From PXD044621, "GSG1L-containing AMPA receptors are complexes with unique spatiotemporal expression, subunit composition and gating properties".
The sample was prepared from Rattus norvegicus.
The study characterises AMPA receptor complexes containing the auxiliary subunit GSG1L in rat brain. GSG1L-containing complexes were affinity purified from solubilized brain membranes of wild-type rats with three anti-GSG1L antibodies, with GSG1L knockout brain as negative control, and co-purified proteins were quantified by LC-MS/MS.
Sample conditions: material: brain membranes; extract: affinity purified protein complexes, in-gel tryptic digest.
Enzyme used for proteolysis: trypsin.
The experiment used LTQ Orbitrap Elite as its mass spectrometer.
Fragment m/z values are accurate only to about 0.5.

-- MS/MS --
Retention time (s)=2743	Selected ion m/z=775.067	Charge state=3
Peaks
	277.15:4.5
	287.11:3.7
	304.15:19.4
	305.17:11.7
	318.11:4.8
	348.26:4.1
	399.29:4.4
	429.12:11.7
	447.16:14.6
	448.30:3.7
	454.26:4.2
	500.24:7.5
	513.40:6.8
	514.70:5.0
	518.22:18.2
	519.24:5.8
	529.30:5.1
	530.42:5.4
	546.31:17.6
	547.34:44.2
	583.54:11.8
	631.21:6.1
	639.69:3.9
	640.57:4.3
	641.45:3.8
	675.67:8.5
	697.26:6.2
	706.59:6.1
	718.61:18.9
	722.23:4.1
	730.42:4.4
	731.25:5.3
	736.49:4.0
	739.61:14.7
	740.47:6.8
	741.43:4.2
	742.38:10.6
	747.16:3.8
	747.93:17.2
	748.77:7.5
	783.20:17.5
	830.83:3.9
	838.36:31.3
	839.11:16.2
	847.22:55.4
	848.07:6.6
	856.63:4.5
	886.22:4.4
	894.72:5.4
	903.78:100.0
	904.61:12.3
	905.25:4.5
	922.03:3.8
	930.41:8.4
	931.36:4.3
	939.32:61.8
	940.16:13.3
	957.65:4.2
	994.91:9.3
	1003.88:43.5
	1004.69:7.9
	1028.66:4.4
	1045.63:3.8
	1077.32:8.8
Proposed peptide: [+27.9949]-AAM[+15.9949]EALQSQALHATSQQPLRK
Posterior probability: 85%
Mods: formylation on the N-terminus and oxidation on M3; Calculated mass: 2322.1750 Da; Intensity explained: 56%; Bond coverage: 14 of 20; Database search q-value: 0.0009; Species: Rattus norvegicus; Neutral mass: 2322.179 Da; Stretches of unproven order: A1-A2, S15-Q17, P18-K21
Annotated peaks: b3 = 318.11, y3-NH3 = 399.29, b4-H2O or y7++ = 429.12, b4 = 447.16, b4 iso1 = 448.30, b5-H2O = 500.24, y4 = 513.40, b5 = 518.22, b5 iso1 = 519.24, y10++ = 583.54, y12++ = 675.67, y19+++ = 718.61, y13++ = 739.61, b7-NH3 or y20+++ = 742.38, y14++ = 783.20, y15++ = 847.22, y7 = 856.63, y16++ = 903.78, y17++ = 939.32, y8 = 957.65, y18++ = 1003.88, y9 = 1028.66, b10 = 1045.63, y19++ = 1077.32